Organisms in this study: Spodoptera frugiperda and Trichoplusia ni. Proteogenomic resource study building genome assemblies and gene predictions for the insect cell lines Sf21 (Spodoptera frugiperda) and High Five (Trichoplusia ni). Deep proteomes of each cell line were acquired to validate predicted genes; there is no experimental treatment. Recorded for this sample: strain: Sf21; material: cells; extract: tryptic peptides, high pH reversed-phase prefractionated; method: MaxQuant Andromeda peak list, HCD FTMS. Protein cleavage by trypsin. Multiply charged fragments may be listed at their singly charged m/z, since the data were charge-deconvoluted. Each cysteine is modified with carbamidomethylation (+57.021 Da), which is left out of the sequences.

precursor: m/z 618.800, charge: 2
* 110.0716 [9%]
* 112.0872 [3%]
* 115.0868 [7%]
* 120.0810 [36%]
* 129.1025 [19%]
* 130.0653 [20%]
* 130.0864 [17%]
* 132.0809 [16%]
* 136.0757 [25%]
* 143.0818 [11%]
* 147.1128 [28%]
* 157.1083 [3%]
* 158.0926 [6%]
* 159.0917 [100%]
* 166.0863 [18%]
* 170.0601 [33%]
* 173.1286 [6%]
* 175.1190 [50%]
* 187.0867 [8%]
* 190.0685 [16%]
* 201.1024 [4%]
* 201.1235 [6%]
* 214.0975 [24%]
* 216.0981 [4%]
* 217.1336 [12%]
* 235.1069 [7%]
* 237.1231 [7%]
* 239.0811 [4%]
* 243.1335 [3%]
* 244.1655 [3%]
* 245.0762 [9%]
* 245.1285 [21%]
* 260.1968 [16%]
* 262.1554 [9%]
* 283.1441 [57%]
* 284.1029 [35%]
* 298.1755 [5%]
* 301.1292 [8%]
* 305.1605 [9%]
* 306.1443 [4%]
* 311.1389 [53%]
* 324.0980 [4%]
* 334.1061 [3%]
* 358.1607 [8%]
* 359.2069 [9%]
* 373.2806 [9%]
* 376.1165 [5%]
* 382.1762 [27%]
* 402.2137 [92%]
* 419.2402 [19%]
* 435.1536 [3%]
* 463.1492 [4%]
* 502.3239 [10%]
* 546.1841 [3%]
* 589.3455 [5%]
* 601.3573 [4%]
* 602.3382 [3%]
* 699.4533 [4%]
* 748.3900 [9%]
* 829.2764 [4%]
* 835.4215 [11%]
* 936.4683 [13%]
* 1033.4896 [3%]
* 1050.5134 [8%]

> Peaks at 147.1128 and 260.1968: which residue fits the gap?
Between the peaks lies a gap of 113.0840, matching leucine or isoleucine (L/I), for which the residue mass is 113.0841.

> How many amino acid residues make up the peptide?
Peptide length = 10 residues.

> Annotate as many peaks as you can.
147.1128 -> y(1); 260.1968 -> y(2); 373.2806 -> y(3); 502.3239 -> y(4); 748.3900 -> y(6); 835.4215 -> y(7); 936.4683 -> y(8); 1050.5134 -> y(9); 301.1292 -> b(2); 129.1025 -> y(1)-H2O; 130.0864 -> y(1)-NH3; 1033.4896 -> y(9)-NH3; 284.1029 -> b(2)-NH3; 334.1061 -> internal-SMD; 358.1607 -> internal-DEL; 376.1165 -> internal-MDE; 435.1536 -> internal-TSMD; 463.1492 -> internal-SMDE; 159.0917 -> immonium W

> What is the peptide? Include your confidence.
WNTSMDELLK
Chance of being right: 99%

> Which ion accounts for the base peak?
It is immonium W at m/z 159.0917: the immonium ion of tryptophan.

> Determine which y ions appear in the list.
y1, y2, y3, y4, y6, y7, y8 and y9.

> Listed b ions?
b2.